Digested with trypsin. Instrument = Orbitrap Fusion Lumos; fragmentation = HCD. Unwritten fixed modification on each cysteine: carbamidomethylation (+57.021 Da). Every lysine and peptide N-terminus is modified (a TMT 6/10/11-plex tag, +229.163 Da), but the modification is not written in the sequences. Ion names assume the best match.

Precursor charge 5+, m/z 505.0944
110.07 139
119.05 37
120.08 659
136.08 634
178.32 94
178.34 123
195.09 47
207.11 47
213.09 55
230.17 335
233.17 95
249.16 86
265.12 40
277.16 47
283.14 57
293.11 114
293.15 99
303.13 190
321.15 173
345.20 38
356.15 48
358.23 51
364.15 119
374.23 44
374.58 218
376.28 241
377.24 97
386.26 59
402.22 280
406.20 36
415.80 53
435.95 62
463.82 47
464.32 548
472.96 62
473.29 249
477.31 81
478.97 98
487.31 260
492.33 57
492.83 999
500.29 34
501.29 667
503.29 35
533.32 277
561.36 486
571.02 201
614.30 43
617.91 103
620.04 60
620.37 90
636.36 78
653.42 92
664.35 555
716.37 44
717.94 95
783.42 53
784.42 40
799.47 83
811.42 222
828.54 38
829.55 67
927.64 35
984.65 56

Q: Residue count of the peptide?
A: Length: 16 residues.

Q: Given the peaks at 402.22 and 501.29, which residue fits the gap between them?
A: Gap: 99.07 | Match: valine (V) | Residue mass: 99.07

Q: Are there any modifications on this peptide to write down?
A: None.

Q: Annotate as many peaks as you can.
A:
imm H 110.07
imm F 120.08
imm Y 136.08
HG internal 195.09
whole tag 230.17
LY-CO internal 249.16
YE-CO internal 265.12
LY internal 277.16
YE internal 293.11
b1 345.20
YEA internal 364.15
a2 374.23
y6+++ 374.58
y1 376.28
b2 402.22
LYE internal 406.20
y3++ 415.80
y8+++ 435.95
y4++ 464.32
a3 473.29
y9+++ 478.97
y5++ 492.83
b3 501.29
y10+++ 533.32
y6++ 561.36
y11+++ 571.02
y7++ 617.91
y12+++ 620.04
y12+++ isotope 620.37
a4 636.36
y8++ 653.42
b4 664.35
y9++ 717.94
a5 783.42
y10++ 799.47
b5 811.42
y4 927.64
y5 984.65

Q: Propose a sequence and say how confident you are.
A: DGVYFLYEALHGPPKK [99%]

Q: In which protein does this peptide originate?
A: Adenylosuccinate synthetase isozyme 2 (ADSS2, P30520), residues 233 to 248.

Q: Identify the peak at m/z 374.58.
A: mz=374.58; ion=y6+++; description=the last 6 residues (HGPPKK), charge 3+

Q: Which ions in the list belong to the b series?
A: b1, b2, b3, b4 and b5.